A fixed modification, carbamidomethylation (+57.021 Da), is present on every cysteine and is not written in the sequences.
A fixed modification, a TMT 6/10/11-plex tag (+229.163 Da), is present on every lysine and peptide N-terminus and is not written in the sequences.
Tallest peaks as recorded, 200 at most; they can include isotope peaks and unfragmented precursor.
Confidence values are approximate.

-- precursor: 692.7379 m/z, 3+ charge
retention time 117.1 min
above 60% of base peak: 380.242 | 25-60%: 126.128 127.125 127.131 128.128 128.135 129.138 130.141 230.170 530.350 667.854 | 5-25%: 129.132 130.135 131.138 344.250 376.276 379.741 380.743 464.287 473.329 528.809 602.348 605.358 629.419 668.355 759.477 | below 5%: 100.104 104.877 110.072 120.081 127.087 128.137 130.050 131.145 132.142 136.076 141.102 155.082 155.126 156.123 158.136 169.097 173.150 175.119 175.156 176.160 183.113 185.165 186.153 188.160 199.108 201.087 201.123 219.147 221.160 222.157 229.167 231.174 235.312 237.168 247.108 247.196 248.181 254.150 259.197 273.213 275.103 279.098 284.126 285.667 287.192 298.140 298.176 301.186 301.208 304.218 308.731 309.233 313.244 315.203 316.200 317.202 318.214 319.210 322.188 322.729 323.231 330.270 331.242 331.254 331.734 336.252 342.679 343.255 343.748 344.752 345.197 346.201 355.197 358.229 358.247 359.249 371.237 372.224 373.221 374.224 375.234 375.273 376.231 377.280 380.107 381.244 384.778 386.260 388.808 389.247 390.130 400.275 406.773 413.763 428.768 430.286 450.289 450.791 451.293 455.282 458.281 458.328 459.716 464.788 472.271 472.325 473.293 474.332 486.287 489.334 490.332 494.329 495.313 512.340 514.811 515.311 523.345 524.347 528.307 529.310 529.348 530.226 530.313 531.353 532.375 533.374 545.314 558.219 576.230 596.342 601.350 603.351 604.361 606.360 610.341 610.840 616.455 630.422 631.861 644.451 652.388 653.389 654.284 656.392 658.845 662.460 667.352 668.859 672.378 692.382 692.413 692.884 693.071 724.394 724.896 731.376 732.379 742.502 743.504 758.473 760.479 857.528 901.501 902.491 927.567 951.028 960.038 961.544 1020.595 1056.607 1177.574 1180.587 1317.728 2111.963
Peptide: GKDPAEYDLVGPK
Confidence in the match: 0.99
Modifications: only the fixed ones; Chemical formula: C86[13C]12H157N18[15N]3O27; Precursor mass error: +2.3 ppm; Backbone bonds with an ion: 12 of 12; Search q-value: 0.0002; Source protein: Uncharacterized protein (EHUX00137_LOCUS34885, R1G791); Protein positions: 57-69; Neutral mass: 2075.192 Da
Assignments:
- 380.24: b3^2+
- 129.14: reporter ion
- 230.17: tag ion
- 127.13: reporter ion
- 128.13: reporter ion
- 128.14: reporter ion
- 130.14: reporter ion
- 127.13: reporter ion
- 667.85: b8^2+
- 530.35: y3
- 126.13: reporter ion
- 376.28: y1
- 131.14: reporter ion
- 380.74: b3^2+ M+1
- 473.33: y2
- 668.36: b8^2+ M+1
- 528.81: b6^2+
- 629.42: y4
- 759.48: b3
- 129.13: reporter ion
- 464.29: b5^2+
- 130.14: reporter ion
- 531.35: y3 M+1
- 322.73: b2^2+
- 377.28: y1 M+1
- 742.50: y5
- 231.17: tag ion M+1
- 529.31: b6^2+ M+1
- 237.17: y2^2+
- 610.34: b7^2+
- 630.42: y4 M+1
- 136.08: imm Y
- 512.34: y3-H2O
- 464.79: b5^2+ M+1
- 576.23: internal PAEYD
- 287.19: b1
- 127.09: internal GP-CO
- 474.33: y2 M+1
- 155.08: internal GP
- 169.10: internal PA
- 298.14: internal PAE
- 428.77: b4^2+
- 131.15: reporter ion
- 724.39: b9^2+
- 644.45: b2
- 128.14: reporter ion
- 610.84: b7^2+ M+1
- 1317.73: y10
- 279.10: internal YD
- 760.48: b3 M+1
- 132.14: reporter ion M+1
- 259.20: a1
- 1020.60: y7
- 743.50: y5 M+1
- 927.57: b5
- 371.24: b3-H2O^2+
- 668.86: b8^2+ M+2
- 141.10: internal PA-CO
- 616.46: a2
- 381.24: b3^2+ M+2
- 857.53: y6
- 724.90: b9^2+ M+1
- 1056.61: b6
- 473.29: internal KD
- 254.15: internal VGP
- 323.23: b2^2+ M+1
- 201.09: internal AE
- 658.85: b8-H2O^2+
- 455.28: b5-H2O^2+
- 284.13: internal DPA

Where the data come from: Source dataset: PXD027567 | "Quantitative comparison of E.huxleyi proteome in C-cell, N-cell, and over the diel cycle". The sample derives from Emiliania huxleyi. Quantitative TMT proteomics of whole-cell Emiliania huxleyi proteome over a 24 hour light/dark cycle, and comparing calcifying C-cells with non-calcifying N-cells. The design samples time points across the diel cycle. Digestion: trypsin. The spectra come from Q Exactive HF, and fragmentation was by HCD.